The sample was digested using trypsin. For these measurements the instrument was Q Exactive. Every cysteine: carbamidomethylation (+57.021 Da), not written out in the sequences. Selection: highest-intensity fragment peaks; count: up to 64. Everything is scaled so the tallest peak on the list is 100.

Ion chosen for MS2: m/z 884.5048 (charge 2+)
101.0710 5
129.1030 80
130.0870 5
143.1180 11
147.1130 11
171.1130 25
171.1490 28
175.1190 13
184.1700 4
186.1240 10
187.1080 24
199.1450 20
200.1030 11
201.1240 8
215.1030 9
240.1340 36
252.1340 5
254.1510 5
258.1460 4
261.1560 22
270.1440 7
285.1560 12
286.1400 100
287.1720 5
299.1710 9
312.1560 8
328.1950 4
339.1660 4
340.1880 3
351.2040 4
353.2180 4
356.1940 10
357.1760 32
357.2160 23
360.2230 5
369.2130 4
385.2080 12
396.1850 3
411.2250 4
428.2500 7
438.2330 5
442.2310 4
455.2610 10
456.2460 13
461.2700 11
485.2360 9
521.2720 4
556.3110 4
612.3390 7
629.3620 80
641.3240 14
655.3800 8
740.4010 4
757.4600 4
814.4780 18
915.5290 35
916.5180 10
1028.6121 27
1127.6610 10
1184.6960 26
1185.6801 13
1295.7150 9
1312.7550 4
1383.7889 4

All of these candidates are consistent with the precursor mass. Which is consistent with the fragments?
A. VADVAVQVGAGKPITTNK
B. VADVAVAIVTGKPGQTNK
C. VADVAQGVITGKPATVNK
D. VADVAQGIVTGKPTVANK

Which one? C, VADVAQGVITGKPATVNK. Matched b and y ions by option: 8 for A, 8 for B, 19 for C and 15 for D.

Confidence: very high, 99%
Fragment ions:
147.1130 → y1
261.1560 → y2
360.2230 → y3
461.2700 → y4
629.3620 → y6
757.4600 → y7
814.4780 → y8
915.5290 → y9
1028.6121 → y10
1127.6610 → y11
1184.6960 → y12
1312.7550 → y13
1383.7889 → y14
171.1130 → b2
286.1400 → b3
385.2080 → b4
456.2460 → b5
641.3240 → b7
740.4010 → b8
129.1030 → y1-18
130.0870 → y1-17
612.3390 → y6-17
1295.7150 → y13-17
438.2330 → b5-18
143.1180 → a2
258.1460 → a3
357.2160 → a4
428.2500 → a5
186.1240 → int. GK
187.1080 → int. DV-28
200.1030 → int. AQ
201.1240 → int. TV
215.1030 → int. DV
252.1340 → int. PAT-18
270.1440 → int. PAT
285.1560 → int. QGV
287.1720 → int. TGK
299.1710 → int. VAQ
356.1940 → int. VAQG
357.1760 → int. ADVA
369.2130 → int. PATV
101.0710 → immonium Q